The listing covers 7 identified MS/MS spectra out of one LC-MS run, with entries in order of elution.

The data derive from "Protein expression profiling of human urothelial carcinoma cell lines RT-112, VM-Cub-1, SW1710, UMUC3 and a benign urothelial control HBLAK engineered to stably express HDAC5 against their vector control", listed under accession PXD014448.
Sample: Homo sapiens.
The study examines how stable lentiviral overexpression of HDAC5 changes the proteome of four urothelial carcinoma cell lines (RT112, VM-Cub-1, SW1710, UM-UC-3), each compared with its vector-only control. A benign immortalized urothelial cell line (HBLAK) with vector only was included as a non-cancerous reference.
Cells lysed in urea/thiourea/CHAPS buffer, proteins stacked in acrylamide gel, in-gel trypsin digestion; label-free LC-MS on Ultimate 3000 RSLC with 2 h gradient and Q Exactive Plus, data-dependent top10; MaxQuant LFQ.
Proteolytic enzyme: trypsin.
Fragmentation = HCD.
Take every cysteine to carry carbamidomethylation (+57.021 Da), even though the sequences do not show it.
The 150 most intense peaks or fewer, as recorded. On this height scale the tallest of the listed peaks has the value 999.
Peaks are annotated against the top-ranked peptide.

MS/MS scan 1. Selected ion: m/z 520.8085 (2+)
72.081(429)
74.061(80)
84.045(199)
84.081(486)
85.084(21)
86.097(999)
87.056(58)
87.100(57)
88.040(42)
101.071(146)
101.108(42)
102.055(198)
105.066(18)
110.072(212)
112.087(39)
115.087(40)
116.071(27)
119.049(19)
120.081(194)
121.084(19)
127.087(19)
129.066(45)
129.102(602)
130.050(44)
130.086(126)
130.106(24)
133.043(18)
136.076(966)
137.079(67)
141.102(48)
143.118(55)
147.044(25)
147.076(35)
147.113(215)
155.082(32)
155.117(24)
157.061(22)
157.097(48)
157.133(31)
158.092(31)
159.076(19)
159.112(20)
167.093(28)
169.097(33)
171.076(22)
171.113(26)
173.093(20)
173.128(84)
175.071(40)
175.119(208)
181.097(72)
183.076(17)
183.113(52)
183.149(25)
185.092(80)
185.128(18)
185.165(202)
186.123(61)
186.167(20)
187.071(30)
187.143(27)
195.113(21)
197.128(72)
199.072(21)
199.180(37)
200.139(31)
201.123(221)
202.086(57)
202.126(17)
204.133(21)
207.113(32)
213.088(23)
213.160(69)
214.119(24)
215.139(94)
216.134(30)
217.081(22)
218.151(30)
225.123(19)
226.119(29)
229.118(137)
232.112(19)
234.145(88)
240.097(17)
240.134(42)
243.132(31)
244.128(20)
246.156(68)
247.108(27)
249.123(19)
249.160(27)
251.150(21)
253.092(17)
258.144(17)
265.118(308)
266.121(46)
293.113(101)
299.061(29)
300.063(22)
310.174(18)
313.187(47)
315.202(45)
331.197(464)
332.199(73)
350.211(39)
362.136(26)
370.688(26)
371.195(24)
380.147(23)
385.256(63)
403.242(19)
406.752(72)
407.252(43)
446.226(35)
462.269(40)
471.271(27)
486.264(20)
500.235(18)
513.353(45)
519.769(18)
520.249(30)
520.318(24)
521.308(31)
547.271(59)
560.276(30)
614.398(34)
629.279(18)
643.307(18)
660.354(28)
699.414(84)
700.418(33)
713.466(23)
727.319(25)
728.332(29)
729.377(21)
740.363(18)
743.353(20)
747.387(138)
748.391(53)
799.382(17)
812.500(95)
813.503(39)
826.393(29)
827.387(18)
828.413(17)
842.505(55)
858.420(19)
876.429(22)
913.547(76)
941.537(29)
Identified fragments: {"86.097": "immonium L/I", "84.081": "immonium K-NH3", "72.081": "immonium V", "201.123": "a2", "175.119": "y1", "84.045": "immonium E-H2O", "102.055": "immonium E", "229.118": "b2", "812.500": "y7", "699.414": "y6", "406.752": "y7(2+)", "385.256": "y3", "87.100": "immonium L/I+i", "313.187": "y5-NH3(2+)", "513.353": "y4", "407.252": "y7(2+)+i", "101.108": "immonium K", "462.269": "y8-H2O(2+)", "112.087": "immonium R-NH3", "350.211": "y6(2+)", "813.503": "y7+i", "700.418": "y6+i", "158.092": "y1-NH3", "941.537": "y8", "471.271": "y8(2+)", "85.084": "immonium K-NH3+i", "202.126": "a2+i"}
Proposed peptide: VELGEKPLR - 0.99
Elemental formula: C46H81N13O14
Calculated mass: 1039.6026 Da
Cleavages seen: 6 of 8
Looks chimeric with: YESLTDPSK (2+), giving y1 147.113, y2 234.145, b2 293.113, y3 331.197, b3 380.147, y4 446.226, y5 547.271, y6 660.354, y7 747.387, y8 876.429

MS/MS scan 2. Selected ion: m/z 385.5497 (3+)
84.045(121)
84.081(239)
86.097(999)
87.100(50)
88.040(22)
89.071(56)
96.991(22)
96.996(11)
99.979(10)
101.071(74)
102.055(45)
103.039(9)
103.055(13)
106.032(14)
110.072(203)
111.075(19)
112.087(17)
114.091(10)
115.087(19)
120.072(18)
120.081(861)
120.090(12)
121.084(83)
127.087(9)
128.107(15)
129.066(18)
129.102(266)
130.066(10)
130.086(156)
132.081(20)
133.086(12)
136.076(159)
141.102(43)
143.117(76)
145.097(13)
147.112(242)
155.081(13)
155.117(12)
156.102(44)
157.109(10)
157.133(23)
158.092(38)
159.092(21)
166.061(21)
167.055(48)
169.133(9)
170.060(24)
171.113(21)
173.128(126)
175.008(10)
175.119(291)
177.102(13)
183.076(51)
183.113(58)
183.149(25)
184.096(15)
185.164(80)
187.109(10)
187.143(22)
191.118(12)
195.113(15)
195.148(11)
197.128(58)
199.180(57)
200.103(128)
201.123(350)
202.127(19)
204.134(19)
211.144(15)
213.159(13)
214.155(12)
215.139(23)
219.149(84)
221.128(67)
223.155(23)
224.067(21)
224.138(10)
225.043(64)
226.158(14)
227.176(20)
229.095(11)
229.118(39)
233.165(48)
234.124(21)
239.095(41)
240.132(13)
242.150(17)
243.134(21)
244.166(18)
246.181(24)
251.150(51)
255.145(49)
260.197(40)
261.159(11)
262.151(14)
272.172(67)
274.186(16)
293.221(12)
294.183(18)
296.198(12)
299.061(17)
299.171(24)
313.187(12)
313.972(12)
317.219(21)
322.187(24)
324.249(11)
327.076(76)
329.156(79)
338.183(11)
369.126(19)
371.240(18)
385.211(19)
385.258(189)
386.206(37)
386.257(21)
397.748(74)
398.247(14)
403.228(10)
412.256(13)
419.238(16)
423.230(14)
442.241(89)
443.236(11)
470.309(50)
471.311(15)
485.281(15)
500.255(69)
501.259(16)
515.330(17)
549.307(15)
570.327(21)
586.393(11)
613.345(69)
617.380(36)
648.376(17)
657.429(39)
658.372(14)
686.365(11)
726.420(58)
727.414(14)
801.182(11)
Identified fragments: {"120.081": "immonium F", "175.119": "y1", "84.045": "immonium Q-NH3", "121.084": "immonium F+i", "101.071": "a2", "470.309": "y4", "158.092": "y1-NH3", "617.380": "y5", "129.066": "b2", "371.240": "y3", "112.087": "immonium R-NH3", "274.186": "y2", "471.311": "y4+i", "549.307": "y10(2+)", "296.198": "internal-VPV", "157.109": "y1-H2O"}
Proposed peptide: GAQPSPFVPVR - 0.85; alternatively GLDKRGSFFK - 0.05
More than one peptide fits the precursor and some of the fragments.
Elemental formula: C53H83N15O14
Calculated mass: 1153.6244 Da
Cleavages seen: 7 of 10

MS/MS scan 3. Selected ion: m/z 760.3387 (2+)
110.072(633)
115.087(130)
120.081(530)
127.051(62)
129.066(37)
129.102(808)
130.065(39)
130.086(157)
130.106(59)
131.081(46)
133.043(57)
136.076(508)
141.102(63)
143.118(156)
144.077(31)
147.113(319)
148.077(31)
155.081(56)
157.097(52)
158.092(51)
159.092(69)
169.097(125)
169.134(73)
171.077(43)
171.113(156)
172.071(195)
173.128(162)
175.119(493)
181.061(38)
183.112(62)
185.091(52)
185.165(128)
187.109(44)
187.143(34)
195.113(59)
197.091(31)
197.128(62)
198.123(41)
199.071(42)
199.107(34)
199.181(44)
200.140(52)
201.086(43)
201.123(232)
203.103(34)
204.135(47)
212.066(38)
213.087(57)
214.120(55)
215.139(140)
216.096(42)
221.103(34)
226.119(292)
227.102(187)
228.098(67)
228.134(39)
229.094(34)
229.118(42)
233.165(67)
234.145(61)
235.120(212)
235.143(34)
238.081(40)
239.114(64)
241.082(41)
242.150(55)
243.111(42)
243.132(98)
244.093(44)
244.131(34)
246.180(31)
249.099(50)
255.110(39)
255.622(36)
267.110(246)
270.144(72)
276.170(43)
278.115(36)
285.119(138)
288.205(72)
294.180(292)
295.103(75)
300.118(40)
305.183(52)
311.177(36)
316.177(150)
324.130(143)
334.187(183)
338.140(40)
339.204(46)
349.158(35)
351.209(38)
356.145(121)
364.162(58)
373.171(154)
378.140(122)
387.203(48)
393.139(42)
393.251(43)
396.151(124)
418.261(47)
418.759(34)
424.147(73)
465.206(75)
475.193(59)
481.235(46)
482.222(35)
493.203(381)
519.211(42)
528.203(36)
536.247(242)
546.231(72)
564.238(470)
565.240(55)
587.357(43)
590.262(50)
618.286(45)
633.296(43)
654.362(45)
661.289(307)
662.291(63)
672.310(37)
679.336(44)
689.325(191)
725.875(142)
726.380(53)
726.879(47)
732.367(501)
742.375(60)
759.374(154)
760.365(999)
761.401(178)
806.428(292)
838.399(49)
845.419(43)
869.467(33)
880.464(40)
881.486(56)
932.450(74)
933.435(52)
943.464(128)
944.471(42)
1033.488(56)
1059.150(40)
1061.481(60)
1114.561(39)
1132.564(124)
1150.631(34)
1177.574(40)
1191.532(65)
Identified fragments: {"129.102": "y1-H2O", "120.081": "immonium F", "136.076": "immonium Y", "147.113": "y1", "294.180": "y2", "172.071": "b2", "130.086": "y1-NH3", "932.450": "y7", "1061.481": "y8", "130.106": "y1-H2O+i", "654.362": "y5", "393.251": "y3", "276.170": "y2-H2O", "212.066": "b3-NH3", "229.094": "b3", "144.077": "a2"}
Proposed peptide: GNGTEEDYNFVFK - 0.99
Elemental formula: C68H94N16O24
Calculated mass: 1518.6627 Da
Cleavages seen: 8 of 12

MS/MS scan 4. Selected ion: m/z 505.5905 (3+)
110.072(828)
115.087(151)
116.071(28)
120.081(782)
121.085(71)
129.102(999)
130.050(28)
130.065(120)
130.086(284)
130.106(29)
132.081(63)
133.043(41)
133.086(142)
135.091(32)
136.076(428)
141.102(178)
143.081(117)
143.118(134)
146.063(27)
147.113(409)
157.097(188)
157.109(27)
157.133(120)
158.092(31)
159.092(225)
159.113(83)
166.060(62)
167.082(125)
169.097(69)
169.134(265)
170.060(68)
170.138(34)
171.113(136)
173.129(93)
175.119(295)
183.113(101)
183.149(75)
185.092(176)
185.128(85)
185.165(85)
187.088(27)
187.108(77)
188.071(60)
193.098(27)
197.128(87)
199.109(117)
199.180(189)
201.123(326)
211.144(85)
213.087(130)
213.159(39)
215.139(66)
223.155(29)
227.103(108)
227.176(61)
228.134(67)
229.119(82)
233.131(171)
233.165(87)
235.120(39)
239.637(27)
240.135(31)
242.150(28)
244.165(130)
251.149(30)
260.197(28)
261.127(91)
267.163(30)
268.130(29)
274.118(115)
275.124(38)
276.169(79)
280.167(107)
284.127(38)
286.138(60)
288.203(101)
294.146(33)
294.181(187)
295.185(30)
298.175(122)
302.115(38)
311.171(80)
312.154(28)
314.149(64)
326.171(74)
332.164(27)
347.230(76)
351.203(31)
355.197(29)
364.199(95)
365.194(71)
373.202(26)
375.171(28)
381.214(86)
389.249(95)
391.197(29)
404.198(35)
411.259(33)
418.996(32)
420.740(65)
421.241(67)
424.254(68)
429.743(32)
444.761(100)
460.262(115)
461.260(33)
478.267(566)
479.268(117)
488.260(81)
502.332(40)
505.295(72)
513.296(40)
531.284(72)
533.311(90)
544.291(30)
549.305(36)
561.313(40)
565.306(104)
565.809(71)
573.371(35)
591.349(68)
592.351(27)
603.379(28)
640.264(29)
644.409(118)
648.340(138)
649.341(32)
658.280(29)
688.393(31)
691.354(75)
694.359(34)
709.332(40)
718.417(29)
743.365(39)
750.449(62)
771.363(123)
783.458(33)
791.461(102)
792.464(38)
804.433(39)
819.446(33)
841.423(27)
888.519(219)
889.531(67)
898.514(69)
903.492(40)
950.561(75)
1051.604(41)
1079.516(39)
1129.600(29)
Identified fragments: {"129.102": "y1-H2O", "147.113": "y1", "130.086": "y1-NH3", "159.092": "immonium W", "141.102": "a2", "648.340": "y5", "533.311": "y4", "381.214": "y6(2+)", "347.230": "y3", "169.097": "b2", "284.127": "b3", "649.341": "y5+i", "267.163": "y4(2+)", "260.197": "y2"}
Proposed peptide: APDVEGQGLDWSLK - 0.90
Elemental formula: C67H103N17O23
Calculated mass: 1513.7413 Da
Cleavages seen: 8 of 13
Looks chimeric with: EGDREAIVAALLTR (3+), giving y1 175.119, y2 276.169, y5 573.371, y6 644.409, b6 658.280, b7 771.363

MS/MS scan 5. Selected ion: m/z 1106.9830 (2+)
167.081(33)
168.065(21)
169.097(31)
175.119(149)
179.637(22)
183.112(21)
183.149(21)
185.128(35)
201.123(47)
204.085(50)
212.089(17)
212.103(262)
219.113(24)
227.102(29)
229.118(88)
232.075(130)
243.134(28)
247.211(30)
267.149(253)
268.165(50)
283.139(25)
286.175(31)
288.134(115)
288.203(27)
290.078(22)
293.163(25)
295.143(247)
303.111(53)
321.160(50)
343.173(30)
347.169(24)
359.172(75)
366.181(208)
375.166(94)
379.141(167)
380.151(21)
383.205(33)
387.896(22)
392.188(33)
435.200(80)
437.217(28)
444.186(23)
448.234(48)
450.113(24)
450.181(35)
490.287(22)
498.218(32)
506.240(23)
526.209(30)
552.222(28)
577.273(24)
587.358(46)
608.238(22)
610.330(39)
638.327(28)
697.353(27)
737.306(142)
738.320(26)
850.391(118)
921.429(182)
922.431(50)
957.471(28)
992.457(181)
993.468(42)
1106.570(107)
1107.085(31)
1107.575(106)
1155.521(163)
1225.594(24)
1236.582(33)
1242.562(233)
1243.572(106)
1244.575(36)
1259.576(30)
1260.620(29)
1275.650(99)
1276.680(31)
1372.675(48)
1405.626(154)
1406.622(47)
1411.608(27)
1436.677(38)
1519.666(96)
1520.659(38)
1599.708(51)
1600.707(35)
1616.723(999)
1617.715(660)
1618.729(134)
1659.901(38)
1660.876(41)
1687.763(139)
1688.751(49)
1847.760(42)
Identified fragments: {"1616.723": "y13", "1617.715": "y13+i", "212.103": "internal-PN", "267.149": "a2", "295.143": "b2", "1242.562": "y10", "366.181": "b3", "921.429": "y7", "992.457": "y8", "379.141": "internal-FAC", "1155.521": "y9", "1405.626": "y11", "175.119": "y1", "737.306": "y5", "1687.763": "y14", "1618.729": "y13+2i", "232.075": "internal-AC", "850.391": "y6", "1243.572": "y10+i", "1519.666": "y12", "375.166": "internal-PNY", "303.111": "internal-ACA", "1599.708": "y13-NH3", "922.431": "y7+i", "448.234": "y3", "1406.622": "y11+i", "993.468": "y8+i", "1520.659": "y12+i", "1244.575": "y10+2i", "450.181": "internal-FACA", "185.128": "internal-AL", "1600.707": "y13-NH3+i", "498.218": "a4", "169.097": "internal-AP", "526.209": "b4", "288.203": "y2", "283.139": "internal-APN", "219.113": "internal-FA", "450.113": "internal-CEC", "577.273": "y4", "290.078": "internal-CE"}
Proposed peptide: FFACAPNYSYAALCECLR - 0.99
Elemental formula: C98H141N25O28S3
Calculated mass: 2211.9540 Da
Cleavages seen: 16 of 17

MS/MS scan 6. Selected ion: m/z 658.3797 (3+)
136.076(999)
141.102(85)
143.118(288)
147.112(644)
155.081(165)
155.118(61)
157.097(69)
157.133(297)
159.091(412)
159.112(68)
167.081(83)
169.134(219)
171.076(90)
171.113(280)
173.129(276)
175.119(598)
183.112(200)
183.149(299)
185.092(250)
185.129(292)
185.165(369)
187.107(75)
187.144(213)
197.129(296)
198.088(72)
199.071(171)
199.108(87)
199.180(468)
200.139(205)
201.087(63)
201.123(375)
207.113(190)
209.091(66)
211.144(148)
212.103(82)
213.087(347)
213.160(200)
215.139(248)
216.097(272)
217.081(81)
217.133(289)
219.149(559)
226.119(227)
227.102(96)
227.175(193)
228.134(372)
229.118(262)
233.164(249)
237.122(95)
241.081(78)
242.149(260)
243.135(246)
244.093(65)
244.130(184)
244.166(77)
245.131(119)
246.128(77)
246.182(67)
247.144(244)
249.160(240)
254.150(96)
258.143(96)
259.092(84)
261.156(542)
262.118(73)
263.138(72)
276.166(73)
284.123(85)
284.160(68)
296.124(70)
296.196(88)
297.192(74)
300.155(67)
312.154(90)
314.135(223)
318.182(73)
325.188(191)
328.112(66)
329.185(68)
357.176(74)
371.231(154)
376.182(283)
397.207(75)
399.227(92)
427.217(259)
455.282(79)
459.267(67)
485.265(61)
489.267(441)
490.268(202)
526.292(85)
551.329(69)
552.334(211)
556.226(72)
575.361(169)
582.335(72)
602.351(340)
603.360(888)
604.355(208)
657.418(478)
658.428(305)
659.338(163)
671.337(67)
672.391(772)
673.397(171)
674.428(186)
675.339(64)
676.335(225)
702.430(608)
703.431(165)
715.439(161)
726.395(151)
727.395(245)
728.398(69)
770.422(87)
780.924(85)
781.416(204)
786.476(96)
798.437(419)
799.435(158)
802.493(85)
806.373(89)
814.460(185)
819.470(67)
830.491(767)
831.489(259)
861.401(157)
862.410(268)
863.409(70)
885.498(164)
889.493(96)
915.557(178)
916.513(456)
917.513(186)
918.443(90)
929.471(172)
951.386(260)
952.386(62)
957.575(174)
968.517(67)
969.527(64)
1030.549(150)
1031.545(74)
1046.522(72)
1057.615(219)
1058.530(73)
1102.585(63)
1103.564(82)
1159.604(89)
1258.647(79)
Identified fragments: {"603.360": "b5", "672.391": "y6", "830.491": "b7", "147.112": "y1", "702.430": "b6", "916.513": "y8", "831.489": "b7+i", "1057.615": "b9", "917.513": "y8+i", "673.397": "y6+i", "703.431": "b6+i", "1030.549": "y9", "770.422": "y14-NH3(2+)", "802.493": "a7", "1031.545": "y9+i", "246.182": "y2"}
Proposed peptide: RFLSVVQLNPFPSELVK - 0.90
Elemental formula: C93H149N23O24
Calculated mass: 1972.1146 Da
Cleavages seen: 8 of 16

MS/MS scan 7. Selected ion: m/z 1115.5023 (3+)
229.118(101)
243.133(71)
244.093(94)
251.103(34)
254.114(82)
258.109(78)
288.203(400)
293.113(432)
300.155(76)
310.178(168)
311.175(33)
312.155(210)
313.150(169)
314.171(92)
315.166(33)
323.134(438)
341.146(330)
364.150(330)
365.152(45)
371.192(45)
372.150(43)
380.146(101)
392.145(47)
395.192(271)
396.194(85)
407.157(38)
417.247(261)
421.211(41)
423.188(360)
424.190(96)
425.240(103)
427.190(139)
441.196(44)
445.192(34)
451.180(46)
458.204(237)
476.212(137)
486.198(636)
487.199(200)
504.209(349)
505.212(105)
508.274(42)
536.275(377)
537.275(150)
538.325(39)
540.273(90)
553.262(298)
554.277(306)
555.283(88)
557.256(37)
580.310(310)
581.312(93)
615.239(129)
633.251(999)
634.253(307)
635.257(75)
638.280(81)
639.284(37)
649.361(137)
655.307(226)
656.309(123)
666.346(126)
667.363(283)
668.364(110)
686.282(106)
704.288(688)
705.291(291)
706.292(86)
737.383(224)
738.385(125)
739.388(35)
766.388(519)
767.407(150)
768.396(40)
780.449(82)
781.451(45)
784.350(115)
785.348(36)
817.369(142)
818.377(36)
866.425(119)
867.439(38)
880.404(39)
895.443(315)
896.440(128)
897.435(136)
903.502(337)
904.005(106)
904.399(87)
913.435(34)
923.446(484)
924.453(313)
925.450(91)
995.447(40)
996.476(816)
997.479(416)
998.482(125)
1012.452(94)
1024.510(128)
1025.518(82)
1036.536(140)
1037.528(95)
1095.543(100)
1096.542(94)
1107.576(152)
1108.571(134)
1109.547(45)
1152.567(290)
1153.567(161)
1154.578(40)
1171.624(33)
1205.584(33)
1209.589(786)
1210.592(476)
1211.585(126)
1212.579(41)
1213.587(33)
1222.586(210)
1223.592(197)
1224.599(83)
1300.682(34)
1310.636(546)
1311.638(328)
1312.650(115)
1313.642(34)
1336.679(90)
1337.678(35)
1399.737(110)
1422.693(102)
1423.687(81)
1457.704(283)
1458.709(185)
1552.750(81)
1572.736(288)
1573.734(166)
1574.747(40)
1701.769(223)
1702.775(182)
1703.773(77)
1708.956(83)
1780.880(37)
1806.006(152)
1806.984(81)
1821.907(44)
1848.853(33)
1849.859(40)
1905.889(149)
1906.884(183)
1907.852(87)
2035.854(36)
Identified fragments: {"633.251": "b6-NH3", "996.476": "y7", "1209.589": "y10", "704.288": "b7-NH3", "1310.636": "y11", "766.388": "y5", "1210.592": "y10+i", "293.113": "internal-YE", "997.479": "y7+i", "288.203": "y2", "504.209": "b5-NH3", "341.146": "b4-NH3", "364.150": "internal-YEA", "1311.638": "y11+i", "895.443": "y6", "580.310": "y4", "634.253": "b6-NH3+i", "705.291": "b7-NH3+i", "1152.567": "y9", "1572.736": "y13", "1457.704": "y12", "417.247": "y3", "1701.769": "y14", "1458.709": "y12+i", "1906.884": "y16+i", "1702.775": "y14+i", "1573.734": "y13+i", "1153.567": "y9+i", "1905.889": "y16", "817.369": "b8-NH3", "896.440": "y6+i", "998.482": "y7+2i", "1312.650": "y11+2i", "505.212": "b5-NH3+i", "380.146": "internal-SYE", "1095.543": "y8", "1096.542": "y8+i", "581.312": "y4+i", "314.171": "internal-EAL", "904.399": "b9-NH3", "706.292": "b7-NH3+2i", "254.114": "b3-NH3", "1703.773": "y14+2i", "635.257": "b6-NH3+2i", "243.133": "internal-EL", "392.145": "internal-FED", "451.180": "internal-SYEA", "365.152": "internal-YEA+i", "1574.747": "y13+2i", "1154.578": "y9+2i", "1849.859": "y15+i", "818.377": "b8-NH3+i", "251.103": "internal-SY", "1848.853": "y15", "315.166": "internal-LSGG"}
Proposed peptide: VNGSYEALSGGSTSEGFEDFTGGVTEWYELR - 0.98
Elemental formula: C147H210N36O54
Calculated mass: 3343.4793 Da
Cleavages seen: 15 of 30